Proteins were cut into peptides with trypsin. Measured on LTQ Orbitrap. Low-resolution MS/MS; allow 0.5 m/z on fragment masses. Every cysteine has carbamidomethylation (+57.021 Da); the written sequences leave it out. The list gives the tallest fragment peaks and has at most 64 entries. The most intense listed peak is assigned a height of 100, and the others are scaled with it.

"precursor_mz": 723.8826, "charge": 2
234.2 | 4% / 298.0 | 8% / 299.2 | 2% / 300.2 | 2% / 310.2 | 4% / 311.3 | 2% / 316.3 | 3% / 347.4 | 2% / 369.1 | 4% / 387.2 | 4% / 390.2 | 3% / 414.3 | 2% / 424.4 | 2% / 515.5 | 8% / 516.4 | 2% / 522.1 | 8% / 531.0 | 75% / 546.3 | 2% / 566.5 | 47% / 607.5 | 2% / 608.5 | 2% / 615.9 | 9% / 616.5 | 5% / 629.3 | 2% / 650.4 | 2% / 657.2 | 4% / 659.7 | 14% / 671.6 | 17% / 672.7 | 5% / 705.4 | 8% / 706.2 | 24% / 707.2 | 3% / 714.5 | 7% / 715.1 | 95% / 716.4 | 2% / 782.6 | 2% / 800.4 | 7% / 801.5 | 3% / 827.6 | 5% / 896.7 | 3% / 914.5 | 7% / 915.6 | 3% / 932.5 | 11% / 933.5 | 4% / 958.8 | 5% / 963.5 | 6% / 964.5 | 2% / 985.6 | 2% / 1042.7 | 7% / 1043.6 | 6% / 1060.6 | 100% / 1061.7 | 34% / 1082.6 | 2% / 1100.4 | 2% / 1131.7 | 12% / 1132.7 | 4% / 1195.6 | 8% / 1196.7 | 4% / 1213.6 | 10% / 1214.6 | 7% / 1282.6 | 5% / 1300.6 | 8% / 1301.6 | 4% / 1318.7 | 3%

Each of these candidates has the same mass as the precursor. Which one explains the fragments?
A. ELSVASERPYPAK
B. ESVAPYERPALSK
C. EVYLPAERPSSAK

Answer B: ESVAPYERPALSK. Tally of matched b and y ions: 6 for A, 20 for B and 4 for C.

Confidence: near certain
Peak assignments: 234.2 is y2 | 316.3 is b3 | 347.4 is y3 | 369.1 is b4-H2O | 387.2 is b4 | 515.5 is y5 | 516.4 is y5 M+1 | 531.0 is y9²⁺ | 566.5 is y10²⁺ | 615.9 is y11²⁺ | 629.3 is b6-H2O | 659.7 is y12²⁺ | 671.6 is y6 | 672.7 is y6 M+1 | 715.1 is precursor-H2O²⁺ | 800.4 is y7 | 801.5 is y7 M+1 | 914.5 is b8-H2O | 932.5 is b8 | 933.5 is b8 M+1 | 963.5 is y8 | 964.5 is y8 M+1 | 1042.7 is y9-H2O | 1060.6 is y9 | 1061.7 is y9 M+1 | 1082.6 is b10-H2O | 1131.7 is y10 | 1132.7 is y10 M+1 | 1195.6 is b11-H2O | 1213.6 is b11 | 1214.6 is b11 M+1 | 1282.6 is b12-H2O | 1300.6 is b12 | 1301.6 is b12 M+1